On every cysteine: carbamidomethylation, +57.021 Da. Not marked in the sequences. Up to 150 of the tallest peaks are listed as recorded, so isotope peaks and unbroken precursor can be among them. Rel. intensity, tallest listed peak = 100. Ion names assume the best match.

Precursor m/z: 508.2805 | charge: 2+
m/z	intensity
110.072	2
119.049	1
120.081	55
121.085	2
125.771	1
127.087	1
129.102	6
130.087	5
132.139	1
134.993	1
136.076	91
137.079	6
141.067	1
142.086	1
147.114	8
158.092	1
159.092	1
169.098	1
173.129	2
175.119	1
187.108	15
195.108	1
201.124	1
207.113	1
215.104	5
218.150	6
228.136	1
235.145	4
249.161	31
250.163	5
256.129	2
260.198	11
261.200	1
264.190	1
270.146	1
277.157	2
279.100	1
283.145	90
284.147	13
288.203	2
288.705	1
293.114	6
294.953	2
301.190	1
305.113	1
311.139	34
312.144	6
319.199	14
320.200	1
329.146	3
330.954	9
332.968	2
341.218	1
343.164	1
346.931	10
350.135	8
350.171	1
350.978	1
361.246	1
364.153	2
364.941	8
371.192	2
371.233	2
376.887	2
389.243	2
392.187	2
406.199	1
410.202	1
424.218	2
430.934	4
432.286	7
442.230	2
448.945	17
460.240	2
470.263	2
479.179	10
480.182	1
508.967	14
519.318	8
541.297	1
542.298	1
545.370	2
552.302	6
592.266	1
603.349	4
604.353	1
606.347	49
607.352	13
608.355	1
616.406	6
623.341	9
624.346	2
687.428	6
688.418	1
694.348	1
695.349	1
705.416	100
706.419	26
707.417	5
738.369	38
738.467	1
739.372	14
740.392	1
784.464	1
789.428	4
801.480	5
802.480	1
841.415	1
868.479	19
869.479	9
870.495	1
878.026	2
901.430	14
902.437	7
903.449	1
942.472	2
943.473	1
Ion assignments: 147.114 = y1+, 218.150 = y2+, 319.199 = y3+, 432.286 = y4+, 519.318 = y5+, 606.347 = y6+, 705.416 = y7+, 868.479 = y8+, 311.139 = b2+, 129.102 = y1-H2O+, 130.087 = y1-NH3+, 201.124 = y2-NH3+, 301.190 = y3-H2O+, 283.145 = a2+, 169.098 = internal VS-H2O, 187.108 = internal VS, 350.171 = internal YVS, 120.081 = immonium F, 136.076 = immonium Y, 121.085 = immonium F isotope, 137.079 = immonium Y isotope, 284.147 = a2+ isotope, 312.144 = b2+ isotope, 320.200 = y3+ isotope, 607.352 = y6+ isotope, 608.355 = y6+ 2nd isotope, 706.419 = y7+ isotope, 707.417 = y7+ 2nd isotope, 869.479 = y8+ isotope
Putative IDs:
* FYVSSITAK (almost certain)
Modified residues: none
Molecular formula: C48H74N10O14
Monoisotopic mass: 1014.5386 Da
From protein: Filensin (BFSP1, Q12934)
Protein's organism: Homo sapiens
Neutral mass: 1014.546 Da
Residues the ladder does not order: none

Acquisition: Sample origin: Homo sapiens. Cleaved with trypsin. Precursors were fragmented using HCD.